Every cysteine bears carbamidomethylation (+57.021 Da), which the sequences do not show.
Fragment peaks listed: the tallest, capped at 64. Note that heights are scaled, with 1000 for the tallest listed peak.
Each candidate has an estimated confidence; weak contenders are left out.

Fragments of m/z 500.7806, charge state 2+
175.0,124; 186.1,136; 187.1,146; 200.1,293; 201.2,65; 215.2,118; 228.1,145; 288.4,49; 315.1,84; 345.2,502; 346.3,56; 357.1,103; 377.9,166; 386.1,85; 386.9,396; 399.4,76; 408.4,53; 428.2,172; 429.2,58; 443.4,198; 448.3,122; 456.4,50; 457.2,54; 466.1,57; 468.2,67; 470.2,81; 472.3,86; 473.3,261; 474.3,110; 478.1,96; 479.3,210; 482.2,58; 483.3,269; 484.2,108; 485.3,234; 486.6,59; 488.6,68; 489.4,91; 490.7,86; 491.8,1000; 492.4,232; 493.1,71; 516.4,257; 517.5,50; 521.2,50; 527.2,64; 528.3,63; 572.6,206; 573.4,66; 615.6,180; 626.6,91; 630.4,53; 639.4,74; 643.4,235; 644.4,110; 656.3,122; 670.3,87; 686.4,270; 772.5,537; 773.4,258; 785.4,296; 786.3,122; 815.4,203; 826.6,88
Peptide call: no peptide assigned
Observed mass: 999.547 Da

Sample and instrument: Taxonomy: Mus musculus. Conditions of this sample: strain: C57BL/6J; material: soleus muscle; treatment: hypergravity. Proteins were subjected to digestion with trypsin. MS used: LTQ Orbitrap Elite. Fragment m/z values are accurate only to about 0.5.